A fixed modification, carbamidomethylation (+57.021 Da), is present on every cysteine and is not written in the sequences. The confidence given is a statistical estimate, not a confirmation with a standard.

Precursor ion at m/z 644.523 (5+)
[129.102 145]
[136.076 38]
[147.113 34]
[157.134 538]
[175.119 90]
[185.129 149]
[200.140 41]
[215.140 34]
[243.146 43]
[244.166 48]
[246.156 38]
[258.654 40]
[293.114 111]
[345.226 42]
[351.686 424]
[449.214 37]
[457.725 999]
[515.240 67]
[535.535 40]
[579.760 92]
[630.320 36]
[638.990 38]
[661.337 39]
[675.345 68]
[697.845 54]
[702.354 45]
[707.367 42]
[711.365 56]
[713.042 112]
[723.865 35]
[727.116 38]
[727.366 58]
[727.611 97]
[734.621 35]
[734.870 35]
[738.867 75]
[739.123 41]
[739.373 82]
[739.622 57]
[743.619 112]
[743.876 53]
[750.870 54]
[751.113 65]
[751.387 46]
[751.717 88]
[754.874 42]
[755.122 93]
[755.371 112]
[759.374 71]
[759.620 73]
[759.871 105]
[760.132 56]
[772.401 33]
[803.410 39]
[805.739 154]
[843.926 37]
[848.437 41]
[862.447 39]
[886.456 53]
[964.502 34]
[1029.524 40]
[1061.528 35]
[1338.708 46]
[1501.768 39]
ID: ALETM(+15.99)NKYDLSGRPLNIKEDPDGENARR
Reliability: 99%
Mods: oxidation on M5 | Monoisotopic mass: 3217.5786 Da | Protein: Myelin expression factor 2 (MYEF2, Q9P2K5) | Species: Homo sapiens | Residues the ladder does not order: E3-M5, S11-R13, P14-K18, P21-D22, G23-E24, N25-R27
Marked peaks:
[129.102 145] <?>
[136.076 38] <imm. Y>
[147.113 34] <?>
[157.134 538] <a2>
[175.119 90] <y1>
[185.129 149] <b2>
[200.140 41] <?>
[215.140 34] <?>
[243.146 43] <NK internal>
[244.166 48] <?>
[246.156 38] <?>
[258.654 40] <y4(2+)>
[293.114 111] <?>
[345.226 42] <?>
[351.686 424] <y6(2+)>
[449.214 37] <y8-17(2+)>
[457.725 999] <y8(2+)>
[515.240 67] <y9(2+)>
[535.535 40] <?>
[579.760 92] <y10(2+)>
[630.320 36] <y27(5+)>
[638.990 38] <?>
[661.337 39] <?>
[675.345 68] <y18(3+)>
[697.845 54] <?>
[702.354 45] <?>
[707.367 42] <?>
[711.365 56] <?>
[713.042 112] <y19(3+)>
[723.865 35] <?>
[727.116 38] <?>
[727.366 58] <?>
[727.611 97] <?>
[734.621 35] <?>
[734.870 35] <?>
[738.867 75] <?>
[739.123 41] <?>
[739.373 82] <?>
[739.622 57] <?>
[743.619 112] <?>
[743.876 53] <?>
[750.870 54] <?>
[751.113 65] <?>
[751.387 46] <y20(3+)>
[751.717 88] <y20(3+) isotope>
[754.874 42] <?>
[755.122 93] <?>
[755.371 112] <?>
[759.374 71] <?>
[759.620 73] <?>
[759.871 105] <?>
[760.132 56] <?>
[772.401 33] <?>
[803.410 39] <?>
[805.739 154] <y21(3+)>
[843.926 37] <?>
[848.437 41] <y22(3+)>
[862.447 39] <y15(2+)>
[886.456 53] <y23(3+)>
[964.502 34] <?>
[1029.524 40] <?>
[1061.528 35] <?>
[1338.708 46] <?>
[1501.768 39] <?>

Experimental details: The sample originates from Homo sapiens. The sample: clinical group: histologically normal; time: fetal; material: ovary; extract: basic reversed-phase peptide fractionation; method: basic reversed-phase fractionation, LTQ Orbitrap Elite; fraction: 11. The proteins underwent trypsin digestion. Ions fragmented via HCD.